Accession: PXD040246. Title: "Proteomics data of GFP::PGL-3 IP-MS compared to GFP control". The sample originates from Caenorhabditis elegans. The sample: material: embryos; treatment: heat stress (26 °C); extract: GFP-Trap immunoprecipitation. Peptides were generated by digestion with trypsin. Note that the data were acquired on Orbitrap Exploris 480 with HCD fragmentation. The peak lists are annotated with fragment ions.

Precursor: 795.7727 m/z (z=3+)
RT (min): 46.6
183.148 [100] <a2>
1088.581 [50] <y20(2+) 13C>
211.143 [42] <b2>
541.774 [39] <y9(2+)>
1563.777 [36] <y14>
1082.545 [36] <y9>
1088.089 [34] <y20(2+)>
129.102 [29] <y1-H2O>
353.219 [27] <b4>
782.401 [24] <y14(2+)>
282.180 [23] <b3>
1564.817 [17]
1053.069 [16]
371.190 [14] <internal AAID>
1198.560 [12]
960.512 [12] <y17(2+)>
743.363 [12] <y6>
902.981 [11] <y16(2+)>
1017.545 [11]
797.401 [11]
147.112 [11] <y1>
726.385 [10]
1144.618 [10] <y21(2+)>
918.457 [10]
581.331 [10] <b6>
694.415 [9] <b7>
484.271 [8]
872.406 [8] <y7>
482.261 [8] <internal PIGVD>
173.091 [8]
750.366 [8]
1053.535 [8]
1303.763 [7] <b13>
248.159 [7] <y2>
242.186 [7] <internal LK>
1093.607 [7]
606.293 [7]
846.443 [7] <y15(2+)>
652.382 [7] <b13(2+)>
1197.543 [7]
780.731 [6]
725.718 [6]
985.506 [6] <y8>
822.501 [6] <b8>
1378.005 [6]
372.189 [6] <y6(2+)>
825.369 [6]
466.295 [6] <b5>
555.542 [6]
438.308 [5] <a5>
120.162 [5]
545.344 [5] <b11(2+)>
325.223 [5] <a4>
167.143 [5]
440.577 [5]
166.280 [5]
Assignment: PIAAIDLKPIGVDPLEHQETTK
Probability: 99%
Modified residues: none | Mass error: +0.5 ppm | Bonds covered: 15 of 21 | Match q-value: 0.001